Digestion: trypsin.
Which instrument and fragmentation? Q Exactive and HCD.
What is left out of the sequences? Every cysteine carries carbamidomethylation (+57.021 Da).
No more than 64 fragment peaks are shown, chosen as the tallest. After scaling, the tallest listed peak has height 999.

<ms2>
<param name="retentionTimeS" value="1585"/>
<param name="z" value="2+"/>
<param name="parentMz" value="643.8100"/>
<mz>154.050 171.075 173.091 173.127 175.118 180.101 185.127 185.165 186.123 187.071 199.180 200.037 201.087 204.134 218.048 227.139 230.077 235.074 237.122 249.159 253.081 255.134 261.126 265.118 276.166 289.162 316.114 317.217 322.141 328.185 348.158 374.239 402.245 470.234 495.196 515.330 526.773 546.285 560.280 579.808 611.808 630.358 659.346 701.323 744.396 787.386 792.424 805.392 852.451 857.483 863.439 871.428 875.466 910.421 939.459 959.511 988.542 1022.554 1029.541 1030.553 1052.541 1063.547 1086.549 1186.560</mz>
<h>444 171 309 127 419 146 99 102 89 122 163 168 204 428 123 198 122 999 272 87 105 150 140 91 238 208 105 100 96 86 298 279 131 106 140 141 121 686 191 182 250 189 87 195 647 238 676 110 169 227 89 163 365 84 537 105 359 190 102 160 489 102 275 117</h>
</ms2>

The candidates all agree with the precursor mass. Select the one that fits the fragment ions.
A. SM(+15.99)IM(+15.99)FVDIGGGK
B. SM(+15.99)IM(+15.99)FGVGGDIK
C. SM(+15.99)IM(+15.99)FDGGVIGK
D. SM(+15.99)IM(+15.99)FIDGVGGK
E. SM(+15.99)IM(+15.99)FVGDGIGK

(E)

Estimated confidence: 0.99
Labelled peaks:
y2 +GK: 204.134
y3 +I: 317.217
y4 +G: 374.239
y6 +GD: 546.285
y8 +FV: 792.424
y9 +M(+15.99): 939.459
y9++: 470.234
y10 +I: 1052.541
y10++: 526.773
b2 +SM(+15.99): 235.074
b3 +I: 348.158
b4 +M(+15.99): 495.196
y2-H2O: 186.123
y9-CH4SO: 875.466
y10-CH4SO: 988.542
b2-CH4SO: 171.075
prec-CH4SO++: 611.808
int. GDG: 230.077